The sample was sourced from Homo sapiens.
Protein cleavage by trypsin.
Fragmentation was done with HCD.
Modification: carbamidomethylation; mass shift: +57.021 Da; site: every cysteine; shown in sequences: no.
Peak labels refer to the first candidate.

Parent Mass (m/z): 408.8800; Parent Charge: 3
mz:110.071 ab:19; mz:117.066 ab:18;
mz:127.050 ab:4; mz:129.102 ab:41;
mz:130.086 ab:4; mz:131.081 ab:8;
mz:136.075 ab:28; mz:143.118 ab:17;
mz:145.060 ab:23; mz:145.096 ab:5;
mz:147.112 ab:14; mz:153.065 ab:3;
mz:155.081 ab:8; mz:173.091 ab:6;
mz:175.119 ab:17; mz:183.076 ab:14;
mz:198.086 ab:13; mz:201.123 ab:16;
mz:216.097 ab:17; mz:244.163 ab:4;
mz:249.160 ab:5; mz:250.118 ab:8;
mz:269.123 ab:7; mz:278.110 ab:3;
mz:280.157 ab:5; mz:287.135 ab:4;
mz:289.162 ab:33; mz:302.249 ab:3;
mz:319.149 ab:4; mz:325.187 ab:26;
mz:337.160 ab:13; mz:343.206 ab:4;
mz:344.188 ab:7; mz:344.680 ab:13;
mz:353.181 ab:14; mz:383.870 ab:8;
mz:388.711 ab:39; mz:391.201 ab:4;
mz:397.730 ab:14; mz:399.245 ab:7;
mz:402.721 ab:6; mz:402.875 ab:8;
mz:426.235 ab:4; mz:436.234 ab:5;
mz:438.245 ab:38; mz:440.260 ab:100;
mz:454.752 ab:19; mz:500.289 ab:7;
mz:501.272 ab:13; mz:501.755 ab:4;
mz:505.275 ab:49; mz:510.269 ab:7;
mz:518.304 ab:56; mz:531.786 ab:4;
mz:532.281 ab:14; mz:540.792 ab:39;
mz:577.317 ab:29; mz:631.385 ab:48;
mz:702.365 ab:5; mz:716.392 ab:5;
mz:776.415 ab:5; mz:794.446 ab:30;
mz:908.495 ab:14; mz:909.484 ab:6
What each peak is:
m/z 147.112: y1 +K
m/z 131.081: y2²⁺ +N
m/z 518.304: y4 +TR
m/z 631.385: y5 +I
m/z 794.446: y6 +Y
m/z 397.730: y6²⁺
m/z 908.495: y7 +N
m/z 454.752: y7²⁺
m/z 505.275: y8²⁺ +T
m/z 540.792: y9²⁺ +A
m/z 145.060: b2 +GS
m/z 216.097: b3 +A
m/z 129.102: y1-H2O
m/z 130.086: y1-NH3
m/z 399.245: y3-H2O
m/z 500.289: y4-H2O
m/z 501.272: y4-NH3
m/z 531.786: y9-H2O²⁺
m/z 532.281: y9-NH3²⁺
m/z 127.050: b2-H2O
m/z 198.086: b3-H2O
m/z 117.066: a2
m/z 402.875: precursor-H2O³⁺
m/z 145.096: int AT-CO
m/z 155.081: int AT-H2O
m/z 173.091: int AT
m/z 269.123: int ATN-H2O
m/z 287.135: int ATN
m/z 136.075: immonium Y
Proposed peptide: GSATNYITRNK - very strong
Mods: none | Bonds covered: 8 of 10 | From protein: Pescadillo homolog (PES1, O00541) | Position in protein: 12-22 | Protein's organism: Homo sapiens | Precursor neutral mass: 1223.618 Da | Residues whose order the peaks leave open: G1-S2, T8-R9